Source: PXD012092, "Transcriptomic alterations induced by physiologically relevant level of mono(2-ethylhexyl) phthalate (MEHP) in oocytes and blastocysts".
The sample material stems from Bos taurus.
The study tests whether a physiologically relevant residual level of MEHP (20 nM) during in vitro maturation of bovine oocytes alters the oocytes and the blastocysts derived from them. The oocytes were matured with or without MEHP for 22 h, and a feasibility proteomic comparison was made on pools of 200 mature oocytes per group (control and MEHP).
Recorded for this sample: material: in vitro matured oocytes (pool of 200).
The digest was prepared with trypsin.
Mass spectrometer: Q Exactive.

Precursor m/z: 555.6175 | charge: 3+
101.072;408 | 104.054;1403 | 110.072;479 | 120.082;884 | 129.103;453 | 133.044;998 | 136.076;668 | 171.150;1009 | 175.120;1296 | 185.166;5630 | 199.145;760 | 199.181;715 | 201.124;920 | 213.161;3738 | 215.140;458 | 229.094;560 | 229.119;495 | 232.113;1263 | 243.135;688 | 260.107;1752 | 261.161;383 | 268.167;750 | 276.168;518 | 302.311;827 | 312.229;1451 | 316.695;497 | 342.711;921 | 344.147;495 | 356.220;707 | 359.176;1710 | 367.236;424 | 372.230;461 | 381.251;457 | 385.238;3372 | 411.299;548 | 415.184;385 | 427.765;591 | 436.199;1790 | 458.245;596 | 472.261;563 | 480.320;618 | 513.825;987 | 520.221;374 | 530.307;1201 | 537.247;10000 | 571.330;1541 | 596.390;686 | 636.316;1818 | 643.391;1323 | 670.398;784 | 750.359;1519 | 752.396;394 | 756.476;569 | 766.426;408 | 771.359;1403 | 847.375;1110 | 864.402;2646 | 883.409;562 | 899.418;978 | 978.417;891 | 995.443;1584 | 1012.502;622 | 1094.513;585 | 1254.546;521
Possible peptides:
1. LVVVC(cam)VMNNVTC(cam)TR, probability 99%
Modified residues: carbamidomethylation on C5 and carbamidomethylation on C12
Explained intensity: 66%
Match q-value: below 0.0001
Taxon: Bos taurus
Observed mass: 1663.831 Da
Order not shown by the fragments: L1-V2
Peaks accounted for:
- y(1) +R, 175.120
- y(2) +T, 276.168
- y(3) +C(cam), 436.199
- y(4) +T, 537.247
- y(5) +V, 636.316
- y(6) +N, 750.359
- y(7) +N, 864.402
- y(8) +M, 995.443
- y(9) +V, 1094.513
- y(10) +C(cam), 1254.546
- b(2) +LV, 213.161
- b(3) +V, 312.229
- b(4) +V, 411.299
- b(5) +C(cam), 571.330
- b(6) +V, 670.398
- y(4)-NH3, 520.221
- y(7)-NH3, 847.375
- y(8)-NH3, 978.417
- b(9)-NH3, 1012.502
- a(2), 185.166
- VV-CO internal, 171.150
- VV internal, 199.145
- VT internal, 201.124
- NN internal, 229.094
- VC(cam)-CO internal, 232.113
- VC(cam) internal, 260.107
- VVC(cam) internal, 359.176
- VVVC(cam) internal, 458.245
- immonium M, 104.054
- immonium C(cam), 133.044